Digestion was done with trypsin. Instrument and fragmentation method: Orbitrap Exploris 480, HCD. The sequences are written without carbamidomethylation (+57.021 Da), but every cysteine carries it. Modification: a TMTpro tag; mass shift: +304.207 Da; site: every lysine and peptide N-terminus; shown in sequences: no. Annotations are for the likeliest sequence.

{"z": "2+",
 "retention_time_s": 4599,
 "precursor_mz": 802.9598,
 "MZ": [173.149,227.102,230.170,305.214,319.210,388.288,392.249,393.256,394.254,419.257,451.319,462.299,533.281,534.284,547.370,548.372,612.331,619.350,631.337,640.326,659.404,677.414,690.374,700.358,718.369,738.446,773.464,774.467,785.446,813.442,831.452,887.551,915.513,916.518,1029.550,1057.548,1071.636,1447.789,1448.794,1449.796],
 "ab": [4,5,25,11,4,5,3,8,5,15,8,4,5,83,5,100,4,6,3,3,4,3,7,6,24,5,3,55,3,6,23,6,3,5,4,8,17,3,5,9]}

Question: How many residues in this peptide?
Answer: Peptide length = 9 residues.

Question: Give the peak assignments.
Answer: {"451.32": "y1", "548.37": "y2", "677.41": "y3", "774.47": "y4", "887.55": "y5", "1071.64": "y7", "419.26": "b1", "534.28": "b2", "631.34": "b3", "718.37": "b4", "831.45": "b5", "1057.55": "b7", "659.40": "y3-H2O", "700.36": "b4-H2O", "813.44": "b5-H2O", "690.37": "a4", "1029.55": "a7", "227.10": "internal PE", "305.21": "whole tag"}

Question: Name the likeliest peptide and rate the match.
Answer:
1. NDPSLPEPK (confidence 0.99)

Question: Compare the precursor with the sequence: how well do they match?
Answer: Taking 802.9606 as the calculated m/z, the error equals -1.0 ppm.

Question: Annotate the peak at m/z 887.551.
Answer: The peak at m/z 887.551 is y5: the last 5 residues (LPEPK), charge 1+.